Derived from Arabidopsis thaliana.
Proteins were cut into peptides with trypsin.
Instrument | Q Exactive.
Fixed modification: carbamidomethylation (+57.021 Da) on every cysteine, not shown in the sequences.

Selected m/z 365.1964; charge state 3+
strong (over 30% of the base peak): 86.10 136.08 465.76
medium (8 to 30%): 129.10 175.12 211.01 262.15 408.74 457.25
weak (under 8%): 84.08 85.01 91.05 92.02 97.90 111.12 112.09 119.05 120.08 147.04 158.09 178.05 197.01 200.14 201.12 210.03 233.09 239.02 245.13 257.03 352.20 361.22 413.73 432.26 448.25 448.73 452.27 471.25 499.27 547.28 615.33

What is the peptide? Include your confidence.
1. YNLRDAVSR (99%)

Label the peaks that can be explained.
86.10 (imm(L/I)) | 112.09 (imm(R-NH3)) | 136.08 (imm(Y)) | 158.09 (y1-NH3) | 175.12 (y1) | 245.13 (y2-NH3) | 262.15 (y2) | 352.20 (y6 2+) | 361.22 (y3) | 408.74 (y7 2+) | 432.26 (y4) | 457.25 (y8-NH3 2+) | 465.76 (y8 2+) | 499.27 (internal NLRD) | 547.28 (y5)

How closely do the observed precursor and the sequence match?
The m/z calculates to 365.1965, so the error is -0.2 ppm.

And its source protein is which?
SKS6 (AXX17_At1g38570, A0A178W7S3), residues 460 to 468 (shared; other genes: 6).

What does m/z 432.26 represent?
The peak at m/z 432.26 comes from y4, that is, the last 4 residues (AVSR), charge 1+.

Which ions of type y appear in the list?
y1, y2, y3, y4, y5, y6, y7 and y8.